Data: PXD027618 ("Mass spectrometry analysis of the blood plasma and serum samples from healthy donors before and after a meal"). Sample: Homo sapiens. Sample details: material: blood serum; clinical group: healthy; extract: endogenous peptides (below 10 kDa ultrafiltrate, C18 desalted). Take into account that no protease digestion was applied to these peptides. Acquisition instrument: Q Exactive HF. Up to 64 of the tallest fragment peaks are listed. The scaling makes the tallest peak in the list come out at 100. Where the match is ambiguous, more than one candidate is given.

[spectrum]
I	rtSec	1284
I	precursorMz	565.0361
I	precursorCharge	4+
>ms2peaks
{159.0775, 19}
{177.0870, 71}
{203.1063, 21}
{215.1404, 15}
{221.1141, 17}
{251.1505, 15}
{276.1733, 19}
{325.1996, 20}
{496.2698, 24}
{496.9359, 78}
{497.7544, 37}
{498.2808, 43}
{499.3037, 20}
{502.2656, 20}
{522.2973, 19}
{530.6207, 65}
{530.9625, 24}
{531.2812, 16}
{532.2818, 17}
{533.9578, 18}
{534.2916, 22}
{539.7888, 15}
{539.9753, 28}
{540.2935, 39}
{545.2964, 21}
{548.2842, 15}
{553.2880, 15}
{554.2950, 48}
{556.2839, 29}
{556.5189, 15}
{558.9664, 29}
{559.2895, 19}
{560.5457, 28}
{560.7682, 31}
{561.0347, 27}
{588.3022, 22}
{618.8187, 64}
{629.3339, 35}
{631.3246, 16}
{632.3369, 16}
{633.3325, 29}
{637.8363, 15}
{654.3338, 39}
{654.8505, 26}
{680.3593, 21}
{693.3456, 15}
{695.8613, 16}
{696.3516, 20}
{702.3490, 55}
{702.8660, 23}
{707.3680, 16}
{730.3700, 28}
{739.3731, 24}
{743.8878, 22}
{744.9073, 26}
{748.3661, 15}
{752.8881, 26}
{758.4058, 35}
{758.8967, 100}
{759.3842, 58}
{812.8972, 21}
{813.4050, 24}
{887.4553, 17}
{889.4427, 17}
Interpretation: HLRNKTEDLEATSEHFKTT
How sure: 99%
Calculated monoisotopic mass: 2256.1135 Da; Precursor mass error: +0.8 ppm; Intensity explained: 28%; Bond coverage: 11 of 18; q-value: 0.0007; From protein: Vesicle-associated membrane protein 8 (VAMP8, Q9BV40); Organism: Homo sapiens; Precursor neutral mass: 2256.115 Da; Order not fixed by the main ion series: R3-K5, T6-D8, T12-S13, F16-K17
Peak assignments: y_2-H2O (203.1063); y_2 (221.1141); b_2 (251.1505); b_5(2+) (325.1996); y_4 (496.2698); b_8(2+) (497.7544); b_9-H2O(2+) (545.2964); b_9(2+) (554.2950); precursor-NH3(4+) (560.7682); b_10(2+) (618.8187); y_5 (633.3325); b_11(2+) (654.3338); b_12-H2O(2+) (695.8613); b_12-NH3(2+) (696.3516); y_18(3+) (707.3680); b_13-H2O(2+) (739.3731); b_13(2+) (748.3661); b_14(2+) (812.8972); b_14(2+)+i (813.4050)